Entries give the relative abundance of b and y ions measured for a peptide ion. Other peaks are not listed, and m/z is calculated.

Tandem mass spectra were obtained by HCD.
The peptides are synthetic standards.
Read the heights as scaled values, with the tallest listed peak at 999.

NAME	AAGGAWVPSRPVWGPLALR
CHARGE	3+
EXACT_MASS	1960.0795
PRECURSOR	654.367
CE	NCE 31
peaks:
674.90 -- 999 [y12++];
817.47 -- 564 [y14++];
724.43 -- 450 [y13++];
910.01 -- 345 [y17++];
257.12 -- 124 [b4];
852.99 -- 122 [y15++];
881.50 -- 100 [y16++];
143.08 -- 86 [b2];
328.16 -- 76 [b5];
514.24 -- 68 [b6];
175.12 -- 66 [y1];
1008.60 -- 52 [y9];
613.31 -- 43 [b7];
626.40 -- 35 [y6];
668.35 -- 34 [b13++];
945.53 -- 16 [y18++];
200.10 -- 15 [b3];
569.38 -- 12 [y5]

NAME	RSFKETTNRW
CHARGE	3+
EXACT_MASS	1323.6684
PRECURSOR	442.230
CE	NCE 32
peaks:
677.34 -- 999 [y5];
391.21 -- 722 [b3];
576.29 -- 719 [y4];
519.30 -- 597 [b4];
324.68 -- 452 [b5++];
806.38 -- 423 [y6];
475.24 -- 373 [y3];
244.14 -- 157 [b2];
361.20 -- 155 [y2];
648.35 -- 100 [b5];
375.20 -- 84 [b6++];
560.80 -- 61 [b9++];
205.10 -- 49 [y1];
260.16 -- 47 [b4++];
934.47 -- 23 [y7];
288.65 -- 21 [y4++];
467.74 -- 18 [y7++];
749.39 -- 13 [b6];
541.27 -- 13 [y8++];
339.17 -- 12 [y5++];
482.75 -- 12 [b8++]

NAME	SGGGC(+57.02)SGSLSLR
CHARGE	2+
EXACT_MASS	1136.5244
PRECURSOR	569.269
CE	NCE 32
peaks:
719.40 -- 999 [y7];
632.37 -- 617 [y6];
879.44 -- 291 [y8];
936.46 -- 190 [y9];
375.24 -- 187 [y3];
575.35 -- 170 [y5];
993.48 -- 145 [y10];
145.06 -- 138 [b2];
488.32 -- 115 [y4];
259.10 -- 112 [b4];
202.08 -- 111 [b3];
440.22 -- 109 [y8++];
175.12 -- 89 [y1];
288.20 -- 59 [y2];
419.13 -- 35 [b5];
525.75 -- 22 [y11++];
1050.50 -- 18 [y11];
506.17 -- 9 [b6];
497.24 -- 7 [y10++]